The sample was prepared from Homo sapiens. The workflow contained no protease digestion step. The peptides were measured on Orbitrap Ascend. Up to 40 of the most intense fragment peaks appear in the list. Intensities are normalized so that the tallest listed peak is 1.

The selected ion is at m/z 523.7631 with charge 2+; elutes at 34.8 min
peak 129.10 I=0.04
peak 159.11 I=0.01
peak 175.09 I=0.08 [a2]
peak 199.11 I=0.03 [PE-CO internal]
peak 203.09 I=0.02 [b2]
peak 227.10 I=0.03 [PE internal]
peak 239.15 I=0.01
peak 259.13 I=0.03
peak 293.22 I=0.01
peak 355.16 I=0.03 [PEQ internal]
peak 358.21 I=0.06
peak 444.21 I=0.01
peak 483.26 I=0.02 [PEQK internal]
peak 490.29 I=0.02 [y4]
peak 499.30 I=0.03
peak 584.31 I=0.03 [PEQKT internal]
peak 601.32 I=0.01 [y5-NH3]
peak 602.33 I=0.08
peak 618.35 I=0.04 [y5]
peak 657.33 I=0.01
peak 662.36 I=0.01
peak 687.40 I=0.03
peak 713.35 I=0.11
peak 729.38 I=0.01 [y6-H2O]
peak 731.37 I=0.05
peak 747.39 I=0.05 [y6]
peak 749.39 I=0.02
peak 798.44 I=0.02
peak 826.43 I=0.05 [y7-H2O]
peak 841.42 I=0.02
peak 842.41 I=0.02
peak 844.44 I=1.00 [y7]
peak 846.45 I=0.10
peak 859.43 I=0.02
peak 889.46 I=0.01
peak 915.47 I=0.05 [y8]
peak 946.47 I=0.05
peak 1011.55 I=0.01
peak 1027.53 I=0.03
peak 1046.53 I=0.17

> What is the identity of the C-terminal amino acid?
Leucine or isoleucine, L/I.

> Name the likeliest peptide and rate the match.
MAPEQKTEL (prob. 99%)
Probable co-eluting peptide: VSQEPFPNK, charge 2, m/z 523.27; its peaks: y3 358.21, b4 444.21, y5 602.33, y6 731.37, y7 859.43, y8 946.47